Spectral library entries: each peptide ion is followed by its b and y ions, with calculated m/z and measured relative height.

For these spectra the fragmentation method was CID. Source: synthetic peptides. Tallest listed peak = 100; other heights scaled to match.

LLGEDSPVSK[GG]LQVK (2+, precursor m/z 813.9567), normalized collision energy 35
246.181:4.0 [y2]
284.197:4.0 [b3]
374.240:10.0 [y3]
413.239:5.0 [b4]
487.324:24.0 [y4]
506.811:12.0 [y8++]
528.266:13.0 [b5]
550.327:11.0 [y9++]
570.798:3.0 [b10++]
607.841:5.0 [y10++]
615.298:10.0 [b6]
627.340:1.0 [b11++]
672.362:7.0 [y11++]
691.370:14.0 [b12++]
700.873:88.0 [y12++]
712.351:3.0 [b7]
729.462:18.0 [y5]
740.904:7.0 [b13++]
757.415:34.0 [y13++]
816.494:11.0 [y6]
898.452:4.0 [b9]
915.562:9.0 [y7]
1012.615:100.0 [y8]
1099.647:49.0 [y9]
1140.589:12.0 [b10]
1214.674:29.0 [y10]
1253.674:12.0 [b11]
1343.717:3.0 [y11]
1381.732:8.0 [b12]
1400.738:14.0 [y12]
1480.801:11.0 [b13]

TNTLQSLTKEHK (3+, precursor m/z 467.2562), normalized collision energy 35
216.098:13.8 [b2]
284.172:3.1 [y2]
317.146:3.1 [b3]
413.214:3.1 [y3]
421.740:4.6 [y7++]
485.769:10.8 [y8++]
542.311:13.8 [y9++]
592.835:100.0 [y10++]
627.328:6.2 [b11++]
642.357:3.1 [y5]
649.857:9.2 [y11++]

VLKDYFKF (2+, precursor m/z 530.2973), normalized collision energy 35
166.086:12.0 [y1]
213.160:24.0 [b2]
294.181:19.0 [y2]
341.255:5.0 [b3]
424.221:72.0 [y6++]
441.250:11.0 [y3]
447.758:42.0 [b7++]
456.282:58.0 [b4]
480.763:37.0 [y7++]
604.313:30.0 [y4]
619.345:12.0 [b5]
719.340:55.0 [y5]
766.413:77.0 [b6]
847.435:100.0 [y6]
894.508:27.0 [b7]
960.519:9.0 [y7]

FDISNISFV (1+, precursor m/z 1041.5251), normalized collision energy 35
376.187:2.0 [b3]
577.262:6.0 [b5]
579.314:7.0 [y5]
666.346:3.0 [y6]
690.346:44.0 [b6]
777.378:22.0 [b7]
779.430:2.0 [y7]
924.446:100.0 [b8]

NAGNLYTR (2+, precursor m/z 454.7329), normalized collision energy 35
175.119:3.0 [y1]
186.087:29.0 [b2]
243.109:4.0 [b3]
276.167:12.0 [y2]
357.152:11.0 [b4]
397.711:11.0 [y7++]
439.230:44.0 [y3]
470.236:11.0 [b5]
552.314:22.0 [y4]
633.299:3.0 [b6]
666.357:14.0 [y5]
723.378:100.0 [y6]
734.347:1.0 [b7]
794.416:3.0 [y7]

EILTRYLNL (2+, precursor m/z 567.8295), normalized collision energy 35
243.134:31.5 [b2]
246.145:100.0 [y2]
356.218:8.2 [b3]
359.229:19.2 [y3]
445.261:2.7 [b7++]
446.766:23.3 [y7++]
457.266:5.5 [b4]
502.282:38.4 [b8++]
503.308:82.2 [y8++]
522.292:34.3 [y4]
613.367:24.7 [b5]
678.393:39.7 [y5]
776.430:17.8 [b6]
779.441:60.3 [y6]
889.514:97.3 [b7]
892.525:90.4 [y7]
1003.557:11.0 [b8]
1005.609:13.7 [y8]

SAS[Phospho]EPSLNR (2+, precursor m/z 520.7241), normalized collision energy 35
159.076:4.0 [b2]
175.119:3.0 [y1]
289.162:7.0 [y2]
293.669:10.0 [y5++]
326.075:3.0 [b3]
358.190:6.0 [y6++]
402.246:4.0 [y3]
441.689:8.0 [y7++]
455.117:10.0 [b4]
477.208:4.0 [y8++]
489.278:7.0 [y4]
586.331:100.0 [y5]
715.373:8.0 [y6]
752.286:1.0 [b7]
866.329:1.0 [b8]
882.372:13.0 [y7]